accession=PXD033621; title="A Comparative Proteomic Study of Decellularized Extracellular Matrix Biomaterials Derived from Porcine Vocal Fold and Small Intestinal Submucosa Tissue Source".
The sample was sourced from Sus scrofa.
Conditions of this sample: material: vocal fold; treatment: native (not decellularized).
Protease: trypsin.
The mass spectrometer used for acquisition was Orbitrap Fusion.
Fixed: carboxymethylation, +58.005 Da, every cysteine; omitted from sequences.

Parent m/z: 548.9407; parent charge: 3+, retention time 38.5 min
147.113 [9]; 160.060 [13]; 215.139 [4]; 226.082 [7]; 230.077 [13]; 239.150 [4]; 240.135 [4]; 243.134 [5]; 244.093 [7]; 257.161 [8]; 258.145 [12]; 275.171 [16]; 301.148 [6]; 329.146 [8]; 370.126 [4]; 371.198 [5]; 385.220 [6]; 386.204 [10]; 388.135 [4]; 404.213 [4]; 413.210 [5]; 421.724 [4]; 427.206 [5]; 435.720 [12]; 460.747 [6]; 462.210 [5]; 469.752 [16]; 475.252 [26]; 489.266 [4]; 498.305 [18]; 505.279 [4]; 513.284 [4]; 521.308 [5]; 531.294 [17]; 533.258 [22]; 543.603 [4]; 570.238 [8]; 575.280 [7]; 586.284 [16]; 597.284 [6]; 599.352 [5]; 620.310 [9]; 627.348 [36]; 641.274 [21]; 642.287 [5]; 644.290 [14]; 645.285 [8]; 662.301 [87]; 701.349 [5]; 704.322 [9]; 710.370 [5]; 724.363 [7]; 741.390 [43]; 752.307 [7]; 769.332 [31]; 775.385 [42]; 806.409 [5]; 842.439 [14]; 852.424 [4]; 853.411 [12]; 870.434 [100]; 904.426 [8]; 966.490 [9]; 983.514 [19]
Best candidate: (+27.99)-QIRSVEEIEEQEK - moderate
Measured neutral mass: 1643.800 Da
Ions assigned:
147.113 [9] = y(1); 160.060 [13] = n/a; 215.139 [4] = internal EI-28; 226.082 [7] = n/a; 230.077 [13] = n/a; 239.150 [4] = n/a; 240.135 [4] = n/a; 243.134 [5] = internal EI; 244.093 [7] = n/a; 257.161 [8] = n/a; 258.145 [12] = y(2)-18; 275.171 [16] = n/a; 301.148 [6] = n/a; 329.146 [8] = n/a; 370.126 [4] = n/a; 371.198 [5] = b(6)^2; 385.220 [6] = n/a; 386.204 [10] = y(3)-18; 388.135 [4] = n/a; 404.213 [4] = y(3); 413.210 [5] = n/a; 421.724 [4] = n/a; 427.206 [5] = b(7)-17^2; 435.720 [12] = b(7)^2; 460.747 [6] = n/a; 462.210 [5] = n/a; 469.752 [16] = n/a; 475.252 [26] = n/a; 489.266 [4] = n/a; 498.305 [18] = n/a; 505.279 [4] = n/a; 513.284 [4] = b(4); 521.308 [5] = n/a; 531.294 [17] = n/a; 533.258 [22] = y(4); 543.603 [4] = n/a; 570.238 [8] = n/a; 575.280 [7] = n/a; 586.284 [16] = n/a; 597.284 [6] = n/a; 599.352 [5] = n/a; 620.310 [9] = n/a; 627.348 [36] = n/a; 641.274 [21] = n/a; 642.287 [5] = n/a; 644.290 [14] = y(5)-18; 645.285 [8] = n/a; 662.301 [87] = y(5); 701.349 [5] = n/a; 704.322 [9] = n/a; 710.370 [5] = n/a; 724.363 [7] = b(6)-17; 741.390 [43] = b(6); 752.307 [7] = n/a; 769.332 [31] = n/a; 775.385 [42] = y(6); 806.409 [5] = n/a; 842.439 [14] = a(7); 852.424 [4] = b(7)-18; 853.411 [12] = b(7)-17; 870.434 [100] = b(7); 904.426 [8] = y(7); 966.490 [9] = b(8)-17; 983.514 [19] = b(8)